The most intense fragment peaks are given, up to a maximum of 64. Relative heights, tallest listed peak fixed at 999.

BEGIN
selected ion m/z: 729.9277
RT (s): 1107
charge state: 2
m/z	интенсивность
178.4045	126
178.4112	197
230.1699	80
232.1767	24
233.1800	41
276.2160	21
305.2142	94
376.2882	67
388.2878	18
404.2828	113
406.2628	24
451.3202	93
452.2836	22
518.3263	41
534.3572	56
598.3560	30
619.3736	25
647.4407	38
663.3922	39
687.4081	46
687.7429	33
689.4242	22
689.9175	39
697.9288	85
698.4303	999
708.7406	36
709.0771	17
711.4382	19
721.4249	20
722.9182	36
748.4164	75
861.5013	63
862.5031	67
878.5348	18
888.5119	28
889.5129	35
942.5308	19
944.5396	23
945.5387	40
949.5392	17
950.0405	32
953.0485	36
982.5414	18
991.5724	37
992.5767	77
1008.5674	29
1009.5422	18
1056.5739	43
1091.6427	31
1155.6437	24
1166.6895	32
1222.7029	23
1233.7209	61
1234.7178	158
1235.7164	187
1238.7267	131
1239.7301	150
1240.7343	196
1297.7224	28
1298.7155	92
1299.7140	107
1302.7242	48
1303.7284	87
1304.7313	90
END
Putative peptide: [TMTpro]-VNTELM[Oxidation]K[TMTpro] [good, 90%]
Modifications: a TMTpro tag on the N-terminus, oxidation on M6 and a TMTpro tag on K7; Chemical formula: C51[13C]14H113N11[15N]4O19S; Precursor mass error: -0.0 ppm; Share of listed intensity explained: 20%; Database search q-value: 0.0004; Protein match: Tripeptidyl-peptidase 1 (TPP1, O14773); Residues the ladder does not order: none
Fragment ions: 305.2142 = intact tag | 376.2882 = a1 | 404.2828 = b1 | 451.3202 = y1 | 518.3263 = b2 | 534.3572 = y2-CH4SO | 598.3560 = y2 | 619.3736 = b3 | 647.4407 = y3-CH4SO | 697.9288 = precursor-CH4SO 2+ | 711.4382 = y3 | 748.4164 = b4 | 861.5013 = b5 | 862.5031 = b5 isotope | 944.5396 = b6-CH4SO | 991.5724 = y6-CH4SO

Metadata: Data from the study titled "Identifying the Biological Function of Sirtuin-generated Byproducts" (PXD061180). Sample source (organism): Homo sapiens. Conditions of this sample: strain: HCT116; material: cell lysate; extract: soluble fraction after 48-58 °C heat gradient; multiplexed treatments: water control, O-acetyl-ADP-ribose, ADP-ribose, nicotinamide, NAD, AMP (1 mM each). Digestion: trypsin. Instrument: Orbitrap Fusion Lumos, HCD.